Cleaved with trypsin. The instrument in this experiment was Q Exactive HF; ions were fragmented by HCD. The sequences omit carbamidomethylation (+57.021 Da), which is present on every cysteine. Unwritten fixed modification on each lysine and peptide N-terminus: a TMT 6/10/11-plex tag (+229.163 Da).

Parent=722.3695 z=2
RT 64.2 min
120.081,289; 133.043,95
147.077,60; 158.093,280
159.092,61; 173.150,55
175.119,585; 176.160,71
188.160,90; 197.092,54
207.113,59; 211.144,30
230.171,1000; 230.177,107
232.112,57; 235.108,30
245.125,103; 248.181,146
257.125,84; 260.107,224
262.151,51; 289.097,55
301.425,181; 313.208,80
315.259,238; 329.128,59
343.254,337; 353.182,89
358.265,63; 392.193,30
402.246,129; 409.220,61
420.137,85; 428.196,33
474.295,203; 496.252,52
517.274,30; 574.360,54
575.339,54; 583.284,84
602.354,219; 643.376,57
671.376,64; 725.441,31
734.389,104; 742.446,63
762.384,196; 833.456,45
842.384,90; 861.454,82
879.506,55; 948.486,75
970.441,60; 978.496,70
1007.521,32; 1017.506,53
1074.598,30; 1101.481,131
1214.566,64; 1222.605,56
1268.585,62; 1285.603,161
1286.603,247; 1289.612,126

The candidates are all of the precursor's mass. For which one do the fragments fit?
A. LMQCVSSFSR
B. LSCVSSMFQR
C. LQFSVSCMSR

Best fit: A
Matched fragment ions of the b and y series: 14 for A, 3 for B and 4 for C.

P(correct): 0.99
Fragment matches: y(1) = 175.119, y(2) = 262.151, y(3) = 409.220, y(4) = 496.252, y(5) = 583.284, y(7) = 842.384, y(8) = 970.441, y(9) = 1101.481, b(1) = 343.254, b(2) = 474.295, b(3) = 602.354, b(4) = 762.384, b(5) = 861.454, b(6) = 948.486, y(1)-NH3 = 158.093, y(2)-NH3 = 245.125, y(3)-NH3 = 392.193, b(7)-H2O = 1017.506, a(1) = 315.259, a(3) = 574.360, a(4) = 734.389, a(5) = 833.456, int(SF-CO) = 207.113, int(MQ-CO) = 232.112, int(SF) = 235.108, int(MQ) = 260.107, int(QC) = 289.097, int(MQC) = 420.137, immonium F = 120.081, immonium C(cam) = 133.043, intact tag = 230.171